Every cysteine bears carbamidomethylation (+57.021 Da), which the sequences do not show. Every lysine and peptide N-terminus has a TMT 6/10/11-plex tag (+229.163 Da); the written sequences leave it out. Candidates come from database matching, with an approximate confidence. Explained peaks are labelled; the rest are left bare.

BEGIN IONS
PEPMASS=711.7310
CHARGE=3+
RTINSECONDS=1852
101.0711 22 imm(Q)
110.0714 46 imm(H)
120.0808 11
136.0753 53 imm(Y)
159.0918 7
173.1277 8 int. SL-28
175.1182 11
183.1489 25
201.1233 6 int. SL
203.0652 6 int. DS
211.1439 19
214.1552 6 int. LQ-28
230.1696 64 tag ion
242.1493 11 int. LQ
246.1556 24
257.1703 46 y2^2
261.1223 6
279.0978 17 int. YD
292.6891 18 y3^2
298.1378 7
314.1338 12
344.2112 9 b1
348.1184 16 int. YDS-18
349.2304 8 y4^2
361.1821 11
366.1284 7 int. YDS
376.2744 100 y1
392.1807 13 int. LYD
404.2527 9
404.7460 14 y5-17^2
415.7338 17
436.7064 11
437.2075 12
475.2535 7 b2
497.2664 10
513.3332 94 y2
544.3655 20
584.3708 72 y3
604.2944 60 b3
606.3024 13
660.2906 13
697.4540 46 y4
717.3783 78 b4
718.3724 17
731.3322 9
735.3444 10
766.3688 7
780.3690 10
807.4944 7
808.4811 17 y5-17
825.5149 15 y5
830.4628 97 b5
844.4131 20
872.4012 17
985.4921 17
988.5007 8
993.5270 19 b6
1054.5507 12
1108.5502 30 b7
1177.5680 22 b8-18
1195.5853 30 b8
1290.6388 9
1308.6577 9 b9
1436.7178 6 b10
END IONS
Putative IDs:
1. NMEILYDSLQLAHK - 0.99
Modified residues: only the fixed ones
Monoisotopic mass: 2132.1706 Da
Precursor error: +0.3 ppm
Explained intensity: 74%
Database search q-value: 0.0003
Precursor neutral mass: 2132.171 Da
Stretches of unproven order: none

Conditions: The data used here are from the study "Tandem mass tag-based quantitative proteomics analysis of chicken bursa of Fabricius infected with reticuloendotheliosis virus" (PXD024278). Organism of origin: Gallus gallus. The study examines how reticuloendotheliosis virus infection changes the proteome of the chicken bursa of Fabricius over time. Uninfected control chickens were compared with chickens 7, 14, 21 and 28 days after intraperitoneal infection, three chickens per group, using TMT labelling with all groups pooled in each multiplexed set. Experimental condition: strain: specific-pathogen-free chicken; material: bursa of Fabricius; fraction: 8. Proteolytic enzyme: trypsin. Acquisition: HCD on Q Exactive Plus.